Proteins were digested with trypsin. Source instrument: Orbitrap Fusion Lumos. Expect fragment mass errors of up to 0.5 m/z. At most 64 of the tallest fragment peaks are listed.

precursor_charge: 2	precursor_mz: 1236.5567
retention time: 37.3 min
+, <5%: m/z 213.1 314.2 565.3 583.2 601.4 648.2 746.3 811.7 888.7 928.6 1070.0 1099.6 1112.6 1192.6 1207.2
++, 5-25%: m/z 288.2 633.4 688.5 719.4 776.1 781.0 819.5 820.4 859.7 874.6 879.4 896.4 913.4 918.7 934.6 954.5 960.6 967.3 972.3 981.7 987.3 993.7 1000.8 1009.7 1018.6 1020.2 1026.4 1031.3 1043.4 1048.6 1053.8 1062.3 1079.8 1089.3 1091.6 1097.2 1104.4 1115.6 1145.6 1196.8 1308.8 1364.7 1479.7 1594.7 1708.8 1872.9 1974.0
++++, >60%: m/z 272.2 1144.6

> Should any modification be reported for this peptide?
No, none to report.

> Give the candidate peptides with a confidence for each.
VITADTYNDDGYPIDMGLMDPR
Posterior probability: 0.99

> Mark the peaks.
* 272.2 = y2
* 1144.6 = y10
* 819.5 = y7
* 1364.7 = y12
* 1708.8 = y15
* 1145.6 = y10 isotope
* 934.6 = y8
* 1594.7 = y14
* 688.5 = y6
* 987.3 = y17²⁺
* 993.7 = b9
* 1091.6 = b10-NH3
* 1479.7 = y13
* 820.4 = y7 isotope
* 601.4 = b6
* 746.3 = b7-H2O
* 314.2 = b3
* 213.1 = b2

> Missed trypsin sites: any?
None present.